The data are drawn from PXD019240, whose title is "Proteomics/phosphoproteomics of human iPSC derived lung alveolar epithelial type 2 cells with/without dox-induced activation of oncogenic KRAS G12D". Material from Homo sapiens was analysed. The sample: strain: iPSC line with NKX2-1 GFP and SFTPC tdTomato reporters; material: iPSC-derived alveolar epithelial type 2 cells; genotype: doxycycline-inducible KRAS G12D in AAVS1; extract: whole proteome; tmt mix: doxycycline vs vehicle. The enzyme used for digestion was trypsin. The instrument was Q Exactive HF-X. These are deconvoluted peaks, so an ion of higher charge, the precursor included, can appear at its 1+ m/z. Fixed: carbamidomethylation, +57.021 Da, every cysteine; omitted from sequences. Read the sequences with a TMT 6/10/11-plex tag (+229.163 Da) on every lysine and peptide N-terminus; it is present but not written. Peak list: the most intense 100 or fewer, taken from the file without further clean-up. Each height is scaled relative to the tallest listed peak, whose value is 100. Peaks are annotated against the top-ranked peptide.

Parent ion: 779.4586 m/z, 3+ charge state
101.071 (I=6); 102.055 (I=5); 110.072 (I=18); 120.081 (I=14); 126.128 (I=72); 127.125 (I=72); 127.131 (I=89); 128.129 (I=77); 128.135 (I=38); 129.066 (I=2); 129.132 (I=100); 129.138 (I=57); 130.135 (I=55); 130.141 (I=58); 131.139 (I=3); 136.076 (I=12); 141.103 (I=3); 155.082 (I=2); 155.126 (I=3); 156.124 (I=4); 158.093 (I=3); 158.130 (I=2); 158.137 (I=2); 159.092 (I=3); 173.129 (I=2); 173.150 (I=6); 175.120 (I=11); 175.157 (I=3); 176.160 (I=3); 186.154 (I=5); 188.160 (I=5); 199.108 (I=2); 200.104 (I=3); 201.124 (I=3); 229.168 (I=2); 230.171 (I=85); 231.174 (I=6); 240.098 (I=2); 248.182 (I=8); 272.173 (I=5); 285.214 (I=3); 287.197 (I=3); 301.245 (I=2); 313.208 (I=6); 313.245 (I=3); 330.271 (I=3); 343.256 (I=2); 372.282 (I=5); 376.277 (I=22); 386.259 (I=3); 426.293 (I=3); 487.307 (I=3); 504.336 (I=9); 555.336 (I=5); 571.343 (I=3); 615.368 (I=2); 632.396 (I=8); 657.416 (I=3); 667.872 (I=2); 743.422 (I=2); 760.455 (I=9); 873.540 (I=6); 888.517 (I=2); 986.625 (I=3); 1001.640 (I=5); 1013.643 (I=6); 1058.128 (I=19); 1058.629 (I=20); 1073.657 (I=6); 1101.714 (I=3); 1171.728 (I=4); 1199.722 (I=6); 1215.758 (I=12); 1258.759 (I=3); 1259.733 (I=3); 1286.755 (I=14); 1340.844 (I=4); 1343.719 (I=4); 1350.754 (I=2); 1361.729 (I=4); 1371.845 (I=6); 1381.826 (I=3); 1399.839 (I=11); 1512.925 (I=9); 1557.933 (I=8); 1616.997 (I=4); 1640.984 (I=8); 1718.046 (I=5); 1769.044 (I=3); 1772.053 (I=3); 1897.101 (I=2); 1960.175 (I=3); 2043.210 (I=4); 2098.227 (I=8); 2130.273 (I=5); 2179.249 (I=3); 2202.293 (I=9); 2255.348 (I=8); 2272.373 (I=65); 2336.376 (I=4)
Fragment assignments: 376.28 (y1), 504.34 (y2), 632.40 (y3), 760.46 (y4), 873.54 (y5), 986.63 (y6), 1073.66 (y7), 1259.73 (y8), 1617.00 (y9), 1718.05 (y10), 1960.18 (y12), 1350.75 (b7), 487.31 (y2-NH3), 615.37 (y3-NH3), 743.42 (y4-NH3), 426.29 (b2-CH4SO), 555.34 (b3-CH4SO), 1013.64 (b5-CH4SO), 1199.72 (b6-CH4SO), 1286.76 (b7-CH4SO), 1399.84 (b8-CH4SO), 1512.93 (b9-CH4SO), 1640.98 (b10-CH4SO), 1769.04 (b11-CH4SO), 1897.10 (b12-CH4SO), 2336.38 (p), 101.07 (imm Q), 102.06 (imm E), 159.09 (imm W), 230.17 (intact tag), 126.13 (tag reporter), 127.13 (tag reporter), 127.13 (tag reporter), 128.13 (tag reporter), 128.14 (tag reporter), 129.13 (tag reporter), 129.14 (tag reporter), 130.14 (tag reporter), 130.14 (tag reporter), 131.14 (tag reporter), 231.17 (intact tag iso1)
Top candidate: M(+15.99)LETKWSLLQQQK
ID confidence: probable, 90%
Other candidates: none
Modified residues: oxidation on M1; Theoretical neutral mass: 2335.3542 Da; Mass error: -0.1 ppm; Species: Homo sapiens; Order taken from the database: L2-E3